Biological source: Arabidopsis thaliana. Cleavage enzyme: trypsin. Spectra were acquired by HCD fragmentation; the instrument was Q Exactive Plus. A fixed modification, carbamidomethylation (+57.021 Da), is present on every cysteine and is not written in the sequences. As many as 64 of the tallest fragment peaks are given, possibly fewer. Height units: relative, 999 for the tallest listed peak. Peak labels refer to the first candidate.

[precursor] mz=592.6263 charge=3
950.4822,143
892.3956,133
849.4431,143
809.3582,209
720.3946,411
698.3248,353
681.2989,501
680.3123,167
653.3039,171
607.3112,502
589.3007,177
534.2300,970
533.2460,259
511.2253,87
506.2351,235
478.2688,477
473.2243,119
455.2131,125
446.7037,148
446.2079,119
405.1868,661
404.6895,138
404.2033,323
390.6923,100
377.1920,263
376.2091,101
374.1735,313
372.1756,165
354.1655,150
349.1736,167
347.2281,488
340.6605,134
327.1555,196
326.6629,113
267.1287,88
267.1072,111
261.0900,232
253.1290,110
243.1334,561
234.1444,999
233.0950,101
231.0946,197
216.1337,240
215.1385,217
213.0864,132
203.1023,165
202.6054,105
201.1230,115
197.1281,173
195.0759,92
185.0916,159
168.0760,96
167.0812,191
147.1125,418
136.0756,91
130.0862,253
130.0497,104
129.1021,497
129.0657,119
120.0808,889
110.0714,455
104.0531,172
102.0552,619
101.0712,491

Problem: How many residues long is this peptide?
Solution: A total of 15 residues.

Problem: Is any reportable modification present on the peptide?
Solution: No, none.

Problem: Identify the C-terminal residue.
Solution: It is lysine (K).

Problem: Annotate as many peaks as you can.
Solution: y1 +K (147.1125) | y2 +S (234.1444) | y3 +L (347.2281) | y4 +M (478.2688) | y5 +E (607.3112) | y6 +I (720.3946) | y7 +E (849.4431) | y8 +T (950.4822) | b6 (698.3248) | y1-H2O (129.1021) | y1-NH3 (130.0862) | y2-H2O (216.1337) | y5-H2O (589.3007) | b2-H2O (168.0760) | b4-H2O (404.2033) | b4-NH3 (405.1868) | b4-H2O++ (202.6054) | b5-H2O (533.2460) | b5-NH3 (534.2300) | b5-H2O++ (267.1287) | b6-H2O (680.3123) | b6-NH3 (681.2989) | b6-H2O++ (340.6605) | b7-NH3 (809.3582) | b7-H2O++ (404.6895) | b8-H2O++ (455.2131) | a1 (101.0712) | LS internal (201.1230) | EI-CO internal (215.1385) | EM-CO internal (233.0950) | EI internal (243.1334) | EM internal (261.0900) | HE internal (267.1072) | EIE-H2O internal (354.1655) | EIE internal (372.1756) | IEM internal (374.1735) | TEIE internal (473.2243) | imm(E) (102.0552) | imm(M) (104.0531) | imm(H) (110.0714) | imm(F) (120.0808)

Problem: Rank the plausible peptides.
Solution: QGVHEFQTEIEMLSK
Conf.: 0.99

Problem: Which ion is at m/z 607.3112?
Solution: You are looking at y5 at m/z 607.3112, which corresponds to the last 5 residues (EMLSK), charge 1+.

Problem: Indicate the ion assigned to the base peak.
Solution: m/z 234.1444 is assigned as y2, that is, the last 2 residues (SK), charge 1+.